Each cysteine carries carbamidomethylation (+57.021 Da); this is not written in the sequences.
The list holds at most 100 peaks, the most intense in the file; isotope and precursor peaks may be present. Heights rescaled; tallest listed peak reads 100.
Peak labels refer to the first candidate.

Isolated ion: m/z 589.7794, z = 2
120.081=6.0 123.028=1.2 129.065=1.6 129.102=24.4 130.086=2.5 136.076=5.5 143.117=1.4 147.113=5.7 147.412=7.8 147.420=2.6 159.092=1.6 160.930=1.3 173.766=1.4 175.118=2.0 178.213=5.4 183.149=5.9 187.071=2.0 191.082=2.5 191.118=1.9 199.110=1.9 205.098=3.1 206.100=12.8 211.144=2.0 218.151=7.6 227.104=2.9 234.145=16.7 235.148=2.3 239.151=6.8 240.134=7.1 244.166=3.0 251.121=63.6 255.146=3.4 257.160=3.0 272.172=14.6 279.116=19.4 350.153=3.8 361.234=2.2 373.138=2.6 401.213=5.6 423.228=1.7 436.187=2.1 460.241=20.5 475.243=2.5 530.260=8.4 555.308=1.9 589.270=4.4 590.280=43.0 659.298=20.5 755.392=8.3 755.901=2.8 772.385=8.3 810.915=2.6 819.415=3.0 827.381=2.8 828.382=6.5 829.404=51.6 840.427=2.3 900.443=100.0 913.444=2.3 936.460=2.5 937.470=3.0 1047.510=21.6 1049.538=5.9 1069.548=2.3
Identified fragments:
* 120.081 = imm(F)
* 129.065 = AG internal
* 175.118 = y1
* 199.110 = EP-CO internal
* 227.104 = EP internal
* 251.121 = a2
* 255.146 = y2-NH3
* 272.172 = y2
* 279.116 = b2
* 350.153 = b3
* 401.213 = y3
* 530.260 = y4
* 659.298 = y5
* 772.385 = y6
* 829.404 = y7
* 900.443 = y8
* 1047.510 = y9
Proposed peptide: MFAGLEEEPR
Estimated probability: 99%
Modified residues: none
Monoisotopic mass: 1177.5438 Da
Intensity explained: 56%
Bonds covered: 9 of 9
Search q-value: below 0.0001
Source protein: Uncharacterized protein CG5098-like (LOC113508731, A0A7E5X522)
Residues: 464-473
Taxon: Trichoplusia ni
Observed mass: 1177.544 Da
Stretches of unproven order: none

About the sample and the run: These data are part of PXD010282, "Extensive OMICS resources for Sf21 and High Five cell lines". Organisms in this study: Spodoptera frugiperda and Trichoplusia ni. The sample: strain: High Five; material: cells; extract: tryptic peptides, high pH reversed-phase prefractionated; method: MaxQuant Andromeda peak list, HCD FTMS. Enzyme: trypsin. Note that fragments of known charge are reported as if singly charged.